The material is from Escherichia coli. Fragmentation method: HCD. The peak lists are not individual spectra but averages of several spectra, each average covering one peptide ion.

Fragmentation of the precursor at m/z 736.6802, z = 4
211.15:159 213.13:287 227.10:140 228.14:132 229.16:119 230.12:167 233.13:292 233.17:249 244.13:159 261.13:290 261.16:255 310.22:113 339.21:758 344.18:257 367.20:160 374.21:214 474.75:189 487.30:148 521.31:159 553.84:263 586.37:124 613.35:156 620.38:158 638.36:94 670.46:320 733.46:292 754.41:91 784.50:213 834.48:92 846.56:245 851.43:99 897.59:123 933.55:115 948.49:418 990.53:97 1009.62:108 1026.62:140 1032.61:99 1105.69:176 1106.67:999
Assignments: 233.17 -> a2+; 261.16 -> b2+; 670.46 -> y6+; 754.41 -> b13++; 784.50 -> y7+; 897.59 -> y8+; 1009.62 -> y9-NH3+; 1026.62 -> y9+; 1105.69 -> y19++
What it could be:
#1 IFMGLATIFLERDLALIEINPLVITK, probable
Explained intensity: 19% | Backbone bonds with an ion: 7 of 25 | Residues the ladder does not order: I1-F2, M3-T7, I8-D13, L14-I17, P21-K26